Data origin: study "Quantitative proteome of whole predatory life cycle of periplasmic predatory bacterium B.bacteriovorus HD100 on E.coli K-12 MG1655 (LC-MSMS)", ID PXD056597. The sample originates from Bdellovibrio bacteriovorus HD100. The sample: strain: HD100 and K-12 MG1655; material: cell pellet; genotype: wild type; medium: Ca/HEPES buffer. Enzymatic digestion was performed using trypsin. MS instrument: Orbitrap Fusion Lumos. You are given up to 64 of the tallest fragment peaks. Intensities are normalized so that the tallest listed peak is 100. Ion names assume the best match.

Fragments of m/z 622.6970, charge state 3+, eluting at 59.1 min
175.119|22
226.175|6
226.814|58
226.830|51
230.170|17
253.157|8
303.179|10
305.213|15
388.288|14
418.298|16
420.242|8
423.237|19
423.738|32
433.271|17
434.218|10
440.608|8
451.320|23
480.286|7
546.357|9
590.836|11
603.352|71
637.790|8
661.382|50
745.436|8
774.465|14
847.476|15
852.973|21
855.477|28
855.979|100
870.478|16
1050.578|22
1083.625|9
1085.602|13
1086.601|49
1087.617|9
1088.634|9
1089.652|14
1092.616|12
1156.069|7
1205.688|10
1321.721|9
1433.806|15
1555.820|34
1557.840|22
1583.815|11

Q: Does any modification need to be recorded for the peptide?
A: Yes; a TMTpro tag on the N-terminus and a TMTpro tag on K6.

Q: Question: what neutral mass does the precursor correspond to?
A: A neutral mass of 1865.069 Da follows from (m/z − 1.00728) × 3.

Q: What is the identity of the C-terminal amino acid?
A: Arginine, i.e. R.

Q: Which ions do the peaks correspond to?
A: y1 +R = 175.119 | y2 +Q = 303.179 | y3 +M = 434.218 | y6 +PK[TMTpro]E = 1092.616 | y7 +L = 1205.688 | y7++ = 603.352 | y9 +ID = 1433.806 | b1 +[TMTpro]-Q = 433.271 | b2 +I = 546.357 | b3 +D = 661.382 | b4 +L = 774.465 | whole tag = 305.213

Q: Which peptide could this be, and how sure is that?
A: [TMTpro]-QIDLPK[TMTpro]EMQR
ID confidence: 99%

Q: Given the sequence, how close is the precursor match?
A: Calculation gives m/z 622.6969, hence an error of +0.1 ppm.

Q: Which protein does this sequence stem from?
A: Band 7 protein (Bd2304, Q6MKS9), residues 159 to 168.

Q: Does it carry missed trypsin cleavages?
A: The sequence shows 1: after K6.